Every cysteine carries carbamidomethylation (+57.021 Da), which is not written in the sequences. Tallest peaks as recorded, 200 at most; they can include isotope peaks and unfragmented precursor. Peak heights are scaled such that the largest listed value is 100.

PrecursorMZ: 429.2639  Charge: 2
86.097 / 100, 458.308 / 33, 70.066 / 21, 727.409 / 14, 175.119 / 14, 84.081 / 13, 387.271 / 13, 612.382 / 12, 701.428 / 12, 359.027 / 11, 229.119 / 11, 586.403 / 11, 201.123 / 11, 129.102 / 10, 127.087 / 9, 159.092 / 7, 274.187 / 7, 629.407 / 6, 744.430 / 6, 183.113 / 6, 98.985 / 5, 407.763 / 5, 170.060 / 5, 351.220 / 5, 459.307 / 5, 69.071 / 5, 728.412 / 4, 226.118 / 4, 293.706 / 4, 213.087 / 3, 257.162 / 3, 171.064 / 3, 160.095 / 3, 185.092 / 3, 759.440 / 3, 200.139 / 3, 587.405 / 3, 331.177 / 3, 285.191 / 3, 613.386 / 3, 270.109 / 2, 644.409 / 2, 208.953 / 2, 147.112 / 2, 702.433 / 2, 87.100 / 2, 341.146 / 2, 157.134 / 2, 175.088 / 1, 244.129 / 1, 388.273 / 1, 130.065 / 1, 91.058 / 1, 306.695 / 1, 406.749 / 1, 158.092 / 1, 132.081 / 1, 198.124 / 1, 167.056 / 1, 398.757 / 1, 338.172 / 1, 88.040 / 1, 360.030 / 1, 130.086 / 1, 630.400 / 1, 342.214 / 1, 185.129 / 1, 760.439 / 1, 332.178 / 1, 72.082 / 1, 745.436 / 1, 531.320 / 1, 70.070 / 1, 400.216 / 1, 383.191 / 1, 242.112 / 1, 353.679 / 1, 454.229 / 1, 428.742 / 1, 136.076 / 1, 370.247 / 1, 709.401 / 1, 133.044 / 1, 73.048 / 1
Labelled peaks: 175.12 is y1, 274.19 is y2, 387.27 is y3, 458.31 is y4, 629.41 is y5, 744.43 is y6, 229.12 is b2, 400.22 is b3, 158.09 is y1-NH3, 257.16 is y2-NH3, 370.25 is y3-NH3, 612.38 is y5-NH3, 306.70 is y5-NH3++, 727.41 is y6-NH3, 383.19 is b3-NH3, 454.23 is b4-NH3, 201.12 is a2, 157.13 is internal-AI-CO, 185.13 is internal-AI, 72.08 is imm V, 86.10 is imm L/I, 88.04 is imm D, 87.10 is imm L/I M+1, 388.27 is y3 M+1, 459.31 is y4 M+1, 613.39 is y5-NH3 M+1, 728.41 is y6-NH3 M+1, 745.44 is y6 M+1
Proposed peptide: IDK(+43.01)AIVR 80%; or (+43.01)-IDKAIVR 5%
Precursor neutral mass: 856.513 Da

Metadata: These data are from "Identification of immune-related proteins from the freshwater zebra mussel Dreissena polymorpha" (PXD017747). Taxonomy: Dreissena polymorpha. The peptides come from proteins digested with trypsin. The data come from Q Exactive HF.